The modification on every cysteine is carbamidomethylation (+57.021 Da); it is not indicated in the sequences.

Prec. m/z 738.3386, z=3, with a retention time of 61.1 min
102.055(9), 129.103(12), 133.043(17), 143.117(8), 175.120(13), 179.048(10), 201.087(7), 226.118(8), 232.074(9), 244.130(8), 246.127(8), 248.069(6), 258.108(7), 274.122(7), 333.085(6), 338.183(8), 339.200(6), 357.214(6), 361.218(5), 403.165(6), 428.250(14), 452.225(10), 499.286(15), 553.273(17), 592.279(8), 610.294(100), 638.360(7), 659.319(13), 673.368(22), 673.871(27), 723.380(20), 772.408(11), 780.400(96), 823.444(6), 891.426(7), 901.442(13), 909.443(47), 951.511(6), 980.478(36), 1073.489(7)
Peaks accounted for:
y1: 175.120
y2: 338.183
y3: 452.225
y4: 553.273
y5: 610.294
y6: 723.380
y7: 780.400
y8: 909.443
y9: 980.478
b2: 244.130
b3: 357.214
b4: 428.250
b5: 499.286
b6: 659.319
b7: 772.408
b8: 901.442
b10: 1073.489
y5-H2O: 592.279
y8-H2O: 891.426
b2-H2O: 226.118
b3-H2O: 339.200
int. AE: 201.087
int. AC: 232.074
int. CL-CO: 246.127
int. AEG: 258.108
int. CL: 274.122
int. GN[Deamidated]C: 333.085
int. CLE: 403.165
immonium E: 102.055
immonium C(cam): 133.043
Proposed sequence: DKLAACLEGN[Deamidated]CAEGLGTNYR
Confidence: 95%
PTMs: deamidation on N10
Elemental formula: C90H145N27O34S2
Precursor error: +2.3 ppm
Bonds covered: 17 of 19
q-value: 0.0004
Protein match: Prothrombin (F2, P00734)
Taxon: Homo sapiens
Precursor neutral mass: 2211.994 Da

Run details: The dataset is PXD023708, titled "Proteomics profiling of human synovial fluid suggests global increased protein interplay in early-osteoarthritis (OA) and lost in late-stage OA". The sample was obtained from Homo sapiens. Sample details: material: synovial fluid; clinical group: knee osteoarthritis. Protein cleavage by trypsin. Measured on Q Exactive HF-X (HCD).